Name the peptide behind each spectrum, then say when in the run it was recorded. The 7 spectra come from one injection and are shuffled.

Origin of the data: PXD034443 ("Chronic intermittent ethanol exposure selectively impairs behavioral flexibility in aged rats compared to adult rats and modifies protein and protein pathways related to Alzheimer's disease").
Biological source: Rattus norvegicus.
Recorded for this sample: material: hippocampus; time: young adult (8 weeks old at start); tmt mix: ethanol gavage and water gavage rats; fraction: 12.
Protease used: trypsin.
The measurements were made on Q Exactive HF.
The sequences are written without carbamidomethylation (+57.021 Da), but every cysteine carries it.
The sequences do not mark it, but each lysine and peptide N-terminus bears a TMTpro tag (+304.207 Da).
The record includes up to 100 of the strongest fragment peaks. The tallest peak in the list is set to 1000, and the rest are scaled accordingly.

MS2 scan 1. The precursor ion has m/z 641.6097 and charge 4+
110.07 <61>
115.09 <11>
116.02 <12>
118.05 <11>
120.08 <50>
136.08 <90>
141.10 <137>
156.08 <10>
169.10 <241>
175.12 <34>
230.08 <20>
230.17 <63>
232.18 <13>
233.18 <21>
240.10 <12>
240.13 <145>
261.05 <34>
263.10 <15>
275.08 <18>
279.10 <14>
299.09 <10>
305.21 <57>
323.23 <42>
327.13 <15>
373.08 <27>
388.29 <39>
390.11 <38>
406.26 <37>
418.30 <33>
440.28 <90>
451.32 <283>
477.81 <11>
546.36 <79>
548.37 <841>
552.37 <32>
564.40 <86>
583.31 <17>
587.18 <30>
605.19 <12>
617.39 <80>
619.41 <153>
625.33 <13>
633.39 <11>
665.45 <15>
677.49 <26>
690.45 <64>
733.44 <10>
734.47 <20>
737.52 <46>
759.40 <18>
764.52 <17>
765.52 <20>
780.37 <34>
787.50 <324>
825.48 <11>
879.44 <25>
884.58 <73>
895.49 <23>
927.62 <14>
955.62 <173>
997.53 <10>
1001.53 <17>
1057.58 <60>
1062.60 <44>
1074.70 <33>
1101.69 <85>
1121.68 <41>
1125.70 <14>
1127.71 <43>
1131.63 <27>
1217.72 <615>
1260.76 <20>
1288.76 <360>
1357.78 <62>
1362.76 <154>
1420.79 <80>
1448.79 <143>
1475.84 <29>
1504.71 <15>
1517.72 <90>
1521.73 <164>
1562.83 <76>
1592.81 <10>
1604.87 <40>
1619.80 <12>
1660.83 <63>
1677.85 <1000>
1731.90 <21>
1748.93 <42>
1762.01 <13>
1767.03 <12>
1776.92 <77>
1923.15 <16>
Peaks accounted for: F immonium at 120.08, int(PA-CO) at 141.10, int(PA) at 169.10, int(ND) at 230.08, int(PAA) at 240.13, int(FD) at 263.10, int(CN) at 275.08, intact tag at 305.21, int(CND) at 390.11, y1 at 451.32, y2 at 548.37, y3 at 619.41, y4 at 690.45, b1 at 737.52, y5 at 787.50, b2 at 884.58, a3 at 927.62, b3 at 955.62, b5 at 1217.72, a6 at 1260.76, b6 at 1288.76, a7 at 1420.79, b7 at 1448.79, b8 at 1562.83, b9-NH3 at 1660.83, b9 at 1677.85, a10 at 1748.93, b10 at 1776.92
Matches: {"KFAFDACNDVPAAPK": 0.99}
Recorded at 68.4 min

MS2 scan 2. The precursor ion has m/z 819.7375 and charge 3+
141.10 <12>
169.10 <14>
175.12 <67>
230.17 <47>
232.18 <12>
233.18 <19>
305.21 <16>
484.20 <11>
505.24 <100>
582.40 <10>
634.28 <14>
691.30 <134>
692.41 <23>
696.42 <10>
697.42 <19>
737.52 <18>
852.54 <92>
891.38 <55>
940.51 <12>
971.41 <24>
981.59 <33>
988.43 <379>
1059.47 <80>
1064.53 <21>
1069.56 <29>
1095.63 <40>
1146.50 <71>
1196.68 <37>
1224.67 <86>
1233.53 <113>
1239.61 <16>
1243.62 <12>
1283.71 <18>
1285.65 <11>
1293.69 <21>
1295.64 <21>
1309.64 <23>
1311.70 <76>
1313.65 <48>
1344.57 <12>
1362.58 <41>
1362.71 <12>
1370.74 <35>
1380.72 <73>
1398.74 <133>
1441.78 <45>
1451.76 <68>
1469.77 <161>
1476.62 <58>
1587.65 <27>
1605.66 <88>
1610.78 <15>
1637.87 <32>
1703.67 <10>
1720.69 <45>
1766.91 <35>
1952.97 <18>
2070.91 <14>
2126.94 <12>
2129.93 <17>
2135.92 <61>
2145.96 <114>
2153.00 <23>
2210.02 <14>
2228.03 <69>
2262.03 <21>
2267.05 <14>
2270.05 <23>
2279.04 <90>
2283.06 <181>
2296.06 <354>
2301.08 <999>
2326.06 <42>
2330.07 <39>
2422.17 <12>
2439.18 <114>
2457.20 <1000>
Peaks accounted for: int(AP-CO) at 141.10, int(AP) at 169.10, y1 at 175.12, intact tag at 305.21, int(PAEGE) at 484.20, y5 at 505.24, y6 at 634.28, y7 at 691.30, b1 at 737.52, b2 at 852.54, y9 at 891.38, y10-NH3 at 971.41, b3 at 981.59, y10 at 988.43, y11 at 1059.47, b4 at 1095.63, y12 at 1146.50, a5 at 1196.68, b5 at 1224.67, y13 at 1233.53, a6 at 1283.71, b6-H2O at 1293.69, b6 at 1311.70, y14-H2O at 1344.57, y14 at 1362.58, a7 at 1370.74, b7-H2O at 1380.72, b7 at 1398.74, a8 at 1441.78, b8-H2O at 1451.76, b8 at 1469.77, y15 at 1476.62, y16-H2O at 1587.65, y16 at 1605.66, b10 at 1637.87, y17-NH3 at 1703.67, y17 at 1720.69, b11 at 1766.91, b13 at 1952.97, precursor at 2457.20
Matches: {"KDENESSAPAEGEGGSER": 0.99}
Recorded at 28.1 min

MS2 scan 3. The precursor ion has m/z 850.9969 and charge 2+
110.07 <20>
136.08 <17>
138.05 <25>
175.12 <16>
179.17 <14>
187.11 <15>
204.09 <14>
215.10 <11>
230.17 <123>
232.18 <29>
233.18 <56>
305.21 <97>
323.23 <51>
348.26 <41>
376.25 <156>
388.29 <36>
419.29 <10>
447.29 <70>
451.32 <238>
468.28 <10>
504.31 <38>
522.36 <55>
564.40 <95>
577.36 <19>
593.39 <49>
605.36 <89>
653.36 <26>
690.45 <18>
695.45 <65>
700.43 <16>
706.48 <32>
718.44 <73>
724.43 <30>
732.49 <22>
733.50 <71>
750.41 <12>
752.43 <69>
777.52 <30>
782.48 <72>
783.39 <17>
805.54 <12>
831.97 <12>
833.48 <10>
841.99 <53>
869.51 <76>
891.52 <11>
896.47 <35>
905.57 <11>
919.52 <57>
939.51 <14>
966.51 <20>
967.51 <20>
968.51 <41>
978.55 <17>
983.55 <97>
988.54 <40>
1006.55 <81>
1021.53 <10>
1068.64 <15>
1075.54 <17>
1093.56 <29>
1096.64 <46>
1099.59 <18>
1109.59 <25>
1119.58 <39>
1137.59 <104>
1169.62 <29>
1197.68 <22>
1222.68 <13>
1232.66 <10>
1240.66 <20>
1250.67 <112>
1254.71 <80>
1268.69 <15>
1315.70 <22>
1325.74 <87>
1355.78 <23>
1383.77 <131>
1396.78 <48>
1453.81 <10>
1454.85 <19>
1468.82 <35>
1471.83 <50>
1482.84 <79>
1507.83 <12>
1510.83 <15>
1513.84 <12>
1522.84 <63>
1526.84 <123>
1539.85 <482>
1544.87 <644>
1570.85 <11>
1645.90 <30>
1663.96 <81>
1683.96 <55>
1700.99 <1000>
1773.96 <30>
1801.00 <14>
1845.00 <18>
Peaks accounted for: intact tag at 305.21, a1 at 348.26, b1 at 376.25, a2 at 419.29, b2 at 447.29, y1 at 451.32, b3 at 504.31, y2 at 564.40, a4 at 577.36, b4 at 605.36, a5 at 690.45, y3 at 695.45, b5-H2O at 700.43, b5 at 718.44, y4 at 782.48, precursor-H2O^2 at 841.99, y5 at 869.51, a7 at 891.52, b7 at 919.52, a8 at 978.55, y6 at 983.55, b8-H2O at 988.54, b8 at 1006.55, y7 at 1096.64, a9 at 1109.59, b9-H2O at 1119.58, b9 at 1137.59, y8 at 1197.68, a10 at 1222.68, b10-H2O at 1232.66, b10 at 1250.67, y9 at 1254.71, y10 at 1325.74, precursor at 1700.99
Matches: {"AAGTLNSSMLK": 0.99}
Recorded at 63.4 min

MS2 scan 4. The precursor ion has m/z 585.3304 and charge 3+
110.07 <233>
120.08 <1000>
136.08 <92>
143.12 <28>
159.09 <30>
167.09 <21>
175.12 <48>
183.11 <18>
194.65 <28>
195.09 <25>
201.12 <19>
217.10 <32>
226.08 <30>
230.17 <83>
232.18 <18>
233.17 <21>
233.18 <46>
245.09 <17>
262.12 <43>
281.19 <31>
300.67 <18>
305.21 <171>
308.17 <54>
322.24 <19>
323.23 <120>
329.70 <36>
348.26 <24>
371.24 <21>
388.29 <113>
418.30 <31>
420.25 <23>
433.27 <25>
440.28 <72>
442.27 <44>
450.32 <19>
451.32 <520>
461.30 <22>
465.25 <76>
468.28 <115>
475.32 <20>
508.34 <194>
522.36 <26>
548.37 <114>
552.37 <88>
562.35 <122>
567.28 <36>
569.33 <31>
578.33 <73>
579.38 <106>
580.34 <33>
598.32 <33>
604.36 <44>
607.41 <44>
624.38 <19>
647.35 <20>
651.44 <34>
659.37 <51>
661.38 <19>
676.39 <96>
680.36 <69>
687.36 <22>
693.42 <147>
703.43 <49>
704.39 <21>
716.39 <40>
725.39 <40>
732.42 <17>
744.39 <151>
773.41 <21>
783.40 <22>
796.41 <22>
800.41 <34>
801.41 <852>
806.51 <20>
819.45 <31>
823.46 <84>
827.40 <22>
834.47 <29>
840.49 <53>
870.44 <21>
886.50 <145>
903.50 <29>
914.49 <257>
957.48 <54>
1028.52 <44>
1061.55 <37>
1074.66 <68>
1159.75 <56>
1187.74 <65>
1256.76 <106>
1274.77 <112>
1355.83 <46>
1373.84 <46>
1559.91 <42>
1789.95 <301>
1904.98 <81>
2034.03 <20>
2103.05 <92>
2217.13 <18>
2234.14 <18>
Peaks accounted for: F immonium at 120.08, Y immonium at 136.08, int(FN) at 262.12, intact tag at 305.21, a1 at 440.28, y1 at 451.32, b1 at 468.28, y2-NH3 at 562.35, a2 at 569.33, y2 at 579.38, y3-NH3 at 676.39, y3 at 693.42, a3 at 716.39, b3 at 744.39, a4 at 773.41, b4-H2O at 783.40, b4 at 801.41, y4-NH3 at 823.46, y4 at 840.49, a5 at 886.50, b5 at 914.49
Matches: {"YEFGIFNQK": 0.99}
Recorded at 81.5 min

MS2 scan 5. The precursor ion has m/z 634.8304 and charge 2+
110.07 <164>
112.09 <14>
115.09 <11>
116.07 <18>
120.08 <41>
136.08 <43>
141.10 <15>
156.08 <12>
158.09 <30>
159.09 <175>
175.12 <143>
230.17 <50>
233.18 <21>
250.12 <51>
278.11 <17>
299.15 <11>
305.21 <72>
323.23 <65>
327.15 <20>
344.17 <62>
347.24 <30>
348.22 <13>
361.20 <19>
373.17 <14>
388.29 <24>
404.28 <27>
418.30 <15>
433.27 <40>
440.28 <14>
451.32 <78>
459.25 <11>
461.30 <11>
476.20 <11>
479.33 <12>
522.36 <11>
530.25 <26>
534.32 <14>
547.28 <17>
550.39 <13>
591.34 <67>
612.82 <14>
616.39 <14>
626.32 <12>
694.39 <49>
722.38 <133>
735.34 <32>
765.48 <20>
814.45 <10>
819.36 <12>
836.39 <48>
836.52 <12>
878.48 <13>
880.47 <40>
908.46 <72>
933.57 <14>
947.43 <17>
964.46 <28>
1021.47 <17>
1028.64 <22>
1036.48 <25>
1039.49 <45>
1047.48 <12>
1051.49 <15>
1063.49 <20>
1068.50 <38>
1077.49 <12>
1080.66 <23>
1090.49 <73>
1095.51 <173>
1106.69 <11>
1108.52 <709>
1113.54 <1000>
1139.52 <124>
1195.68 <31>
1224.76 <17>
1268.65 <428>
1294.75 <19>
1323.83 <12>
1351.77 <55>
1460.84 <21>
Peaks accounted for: R-NH3 immonium at 112.09, y1-NH3 at 158.09, W immonium at 159.09, y1 at 175.12, intact tag at 305.21, y2-NH3 at 344.17, y2 at 361.20, b1 at 433.27, y3-NH3 at 530.25, b2 at 534.32, y3 at 547.28, b3 at 591.34, precursor-NH3^2 at 626.32, a4 at 694.39, b4 at 722.38, y5 at 735.34, y6-NH3 at 819.36, y6 at 836.39, a5 at 880.47, b5 at 908.46, precursor at 1268.65
Matches: {"QTGMWWR": 0.99}
Recorded at 63.0 min

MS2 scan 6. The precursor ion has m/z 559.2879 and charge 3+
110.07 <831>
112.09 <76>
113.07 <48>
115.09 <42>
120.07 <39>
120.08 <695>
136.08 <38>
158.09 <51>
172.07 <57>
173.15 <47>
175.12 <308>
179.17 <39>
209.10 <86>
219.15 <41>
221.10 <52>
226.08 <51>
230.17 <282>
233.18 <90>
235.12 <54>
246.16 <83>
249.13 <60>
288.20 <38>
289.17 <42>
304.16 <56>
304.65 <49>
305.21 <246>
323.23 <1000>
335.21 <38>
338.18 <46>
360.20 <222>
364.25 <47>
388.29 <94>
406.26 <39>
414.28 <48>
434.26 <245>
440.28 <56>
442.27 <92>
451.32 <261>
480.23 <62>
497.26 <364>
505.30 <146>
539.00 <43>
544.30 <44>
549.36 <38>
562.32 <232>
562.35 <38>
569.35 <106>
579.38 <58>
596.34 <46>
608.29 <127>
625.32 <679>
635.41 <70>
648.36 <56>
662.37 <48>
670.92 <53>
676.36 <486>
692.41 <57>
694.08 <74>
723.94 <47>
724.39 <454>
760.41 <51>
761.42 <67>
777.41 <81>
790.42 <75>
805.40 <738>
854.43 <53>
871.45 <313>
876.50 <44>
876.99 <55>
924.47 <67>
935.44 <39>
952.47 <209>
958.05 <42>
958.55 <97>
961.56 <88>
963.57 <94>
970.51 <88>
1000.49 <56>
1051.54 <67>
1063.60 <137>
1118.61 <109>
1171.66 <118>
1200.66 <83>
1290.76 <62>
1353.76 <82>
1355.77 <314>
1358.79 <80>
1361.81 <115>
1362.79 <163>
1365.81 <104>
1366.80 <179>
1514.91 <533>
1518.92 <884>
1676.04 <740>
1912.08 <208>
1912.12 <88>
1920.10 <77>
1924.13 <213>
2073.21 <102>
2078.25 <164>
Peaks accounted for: H immonium at 110.07, R-NH3 immonium at 112.09, F immonium at 120.08, y1-NH3 at 158.09, int(GN) at 172.07, y1 at 175.12, y2 at 246.16, y4^2 at 249.13, y5-NH3^2 at 304.65, intact tag at 305.21, y3 at 360.20, a1 at 406.26, b1 at 434.26, y4-NH3 at 480.23, y4 at 497.26, b2 at 505.30, b3-H2O at 544.30, b3 at 562.32, y5-NH3 at 608.29, y5 at 625.32, a4 at 648.36, b4 at 676.36, y6 at 724.39, a5 at 777.41, b5 at 805.40, y7-NH3 at 854.43, y7 at 871.45, a6 at 924.47, b6-NH3 at 935.44, b6 at 952.47, y8 at 1000.49, b7 at 1051.54
Matches: {"EAGNEFVQHNAR": 0.99}
Recorded at 30.6 min

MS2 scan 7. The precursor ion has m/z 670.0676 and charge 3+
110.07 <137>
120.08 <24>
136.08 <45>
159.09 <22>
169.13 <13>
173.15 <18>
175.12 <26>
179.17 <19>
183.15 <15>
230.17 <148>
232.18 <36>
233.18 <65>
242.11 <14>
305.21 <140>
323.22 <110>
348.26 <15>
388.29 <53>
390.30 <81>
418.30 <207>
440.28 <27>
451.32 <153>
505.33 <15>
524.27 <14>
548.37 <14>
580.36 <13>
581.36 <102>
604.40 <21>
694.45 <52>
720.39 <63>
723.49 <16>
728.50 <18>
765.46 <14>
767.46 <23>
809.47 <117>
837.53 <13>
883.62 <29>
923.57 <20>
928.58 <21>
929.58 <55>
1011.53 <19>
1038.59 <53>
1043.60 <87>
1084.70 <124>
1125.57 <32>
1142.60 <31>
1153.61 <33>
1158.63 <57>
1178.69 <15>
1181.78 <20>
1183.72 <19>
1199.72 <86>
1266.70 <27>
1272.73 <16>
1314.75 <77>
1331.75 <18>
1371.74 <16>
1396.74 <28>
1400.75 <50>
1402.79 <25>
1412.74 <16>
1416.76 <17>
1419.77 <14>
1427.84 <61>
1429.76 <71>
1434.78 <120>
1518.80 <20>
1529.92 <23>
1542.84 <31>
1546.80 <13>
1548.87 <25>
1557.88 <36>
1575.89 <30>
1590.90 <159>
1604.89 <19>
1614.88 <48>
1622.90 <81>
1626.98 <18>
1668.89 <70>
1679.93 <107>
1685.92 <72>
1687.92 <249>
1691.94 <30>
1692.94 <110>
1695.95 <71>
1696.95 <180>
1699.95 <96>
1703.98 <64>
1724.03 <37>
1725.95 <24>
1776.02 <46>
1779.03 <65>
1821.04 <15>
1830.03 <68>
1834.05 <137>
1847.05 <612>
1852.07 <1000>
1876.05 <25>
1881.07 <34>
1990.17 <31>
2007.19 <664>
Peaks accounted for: Y immonium at 136.08, intact tag at 305.21, a1 at 390.30, b1 at 418.30, y1 at 451.32, b2 at 581.36, b3 at 694.45, b4 at 809.47, y2 at 883.62, b6 at 1011.53, y4 at 1084.70, b7 at 1125.57, y5 at 1199.72, y6 at 1314.75, y7 at 1427.84, b8 at 1557.88, y8 at 1590.90
Matches: {"IYIDDSNKK": 0.99}
Recorded at 54.9 min